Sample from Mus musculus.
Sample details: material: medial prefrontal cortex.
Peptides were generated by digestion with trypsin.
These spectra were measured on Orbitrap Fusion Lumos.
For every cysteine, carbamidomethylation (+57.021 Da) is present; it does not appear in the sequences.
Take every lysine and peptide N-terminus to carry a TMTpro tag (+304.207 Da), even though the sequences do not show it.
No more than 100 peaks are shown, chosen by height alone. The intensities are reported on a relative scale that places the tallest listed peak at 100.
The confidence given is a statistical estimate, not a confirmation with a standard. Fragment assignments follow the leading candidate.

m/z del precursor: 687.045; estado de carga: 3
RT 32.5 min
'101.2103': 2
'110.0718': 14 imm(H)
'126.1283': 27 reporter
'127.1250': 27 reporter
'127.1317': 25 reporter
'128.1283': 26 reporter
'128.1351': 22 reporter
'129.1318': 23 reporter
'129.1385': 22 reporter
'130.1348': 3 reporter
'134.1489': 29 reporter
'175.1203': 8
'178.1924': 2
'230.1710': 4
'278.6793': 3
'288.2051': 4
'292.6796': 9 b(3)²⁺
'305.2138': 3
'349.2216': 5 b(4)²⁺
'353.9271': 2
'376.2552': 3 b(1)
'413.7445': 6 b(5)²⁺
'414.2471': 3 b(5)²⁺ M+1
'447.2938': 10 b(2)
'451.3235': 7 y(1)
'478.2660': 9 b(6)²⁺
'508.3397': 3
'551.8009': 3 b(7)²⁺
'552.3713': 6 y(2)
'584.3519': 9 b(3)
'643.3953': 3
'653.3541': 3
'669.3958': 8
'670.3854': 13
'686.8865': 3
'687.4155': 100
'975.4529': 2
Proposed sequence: AAHLEEFNYQTK (99%)
Molecular formula: C81[13C]14H145N19[15N]4O27; Bond coverage: 9 of 11; From protein: Erythroid differentiation-related factor 1 (Edrf1, Q6GQV7); Protein's organism: Mus musculus; Neutral mass: 2058.113 Da; Residues the ladder does not order: N8-Q10